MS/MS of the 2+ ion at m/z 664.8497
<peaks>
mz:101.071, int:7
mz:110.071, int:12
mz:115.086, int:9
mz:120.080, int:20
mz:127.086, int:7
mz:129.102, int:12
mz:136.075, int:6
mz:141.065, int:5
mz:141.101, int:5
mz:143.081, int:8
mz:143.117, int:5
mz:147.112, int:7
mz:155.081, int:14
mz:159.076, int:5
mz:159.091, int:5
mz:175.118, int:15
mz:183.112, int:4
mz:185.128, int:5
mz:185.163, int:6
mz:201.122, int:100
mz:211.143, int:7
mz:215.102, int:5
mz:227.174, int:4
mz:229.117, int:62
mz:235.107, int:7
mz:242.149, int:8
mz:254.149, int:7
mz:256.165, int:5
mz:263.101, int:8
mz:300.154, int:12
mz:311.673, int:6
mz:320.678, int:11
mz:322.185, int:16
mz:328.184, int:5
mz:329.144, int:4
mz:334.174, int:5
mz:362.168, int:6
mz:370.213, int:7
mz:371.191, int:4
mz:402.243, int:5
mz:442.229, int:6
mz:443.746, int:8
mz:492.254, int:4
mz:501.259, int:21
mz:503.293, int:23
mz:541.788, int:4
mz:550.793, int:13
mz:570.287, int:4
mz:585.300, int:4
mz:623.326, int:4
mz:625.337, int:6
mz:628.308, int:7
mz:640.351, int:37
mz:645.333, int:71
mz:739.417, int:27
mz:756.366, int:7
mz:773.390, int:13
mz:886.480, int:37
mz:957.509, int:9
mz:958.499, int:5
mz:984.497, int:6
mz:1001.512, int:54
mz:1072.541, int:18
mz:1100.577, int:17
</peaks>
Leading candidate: DIVN[Deamidated]FVHTNLR [confident]
Modifications: deamidation on N4
Formula: C59H93N17O18
Monoisotopic mass: 1327.6884 Da
Explained intensity: 61%
Bonds covered: 8 of 10
Taxon: Homo sapiens
Measured neutral mass: 1327.685 Da
Annotated peaks: imm. H (110.07); imm. F (120.08); y1 (175.12); a2 (201.12); internal-VN[Deamidated] (215.10); b2 (229.12); internal-N[Deamidated]F-CO (235.11); internal-N[Deamidated]F (263.10); y5-H2O^2+ (311.67); y5^2+ (320.68); b3 (328.18); internal-VN[Deamidated]F (362.17); y6^2+ (370.21); y3 (402.24); y7^2+ (443.75); y8-H2O^2+ (492.25); y8^2+ (501.26); y4 (503.29); y9-H2O^2+ (541.79); y9^2+ (550.79); y5-NH3 (623.33); y5 (640.35); y6 (739.42); y7 (886.48); y8 (1001.51); y9 (1100.58)

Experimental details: Sample organism: Homo sapiens. Experimental condition: run type: fraction series; strain: HCCLM3; material: cells; health: hepatocellular carcinoma; method: Q Exactive, data-dependent LC-MS/MS. Acquired with HCD fragmentation.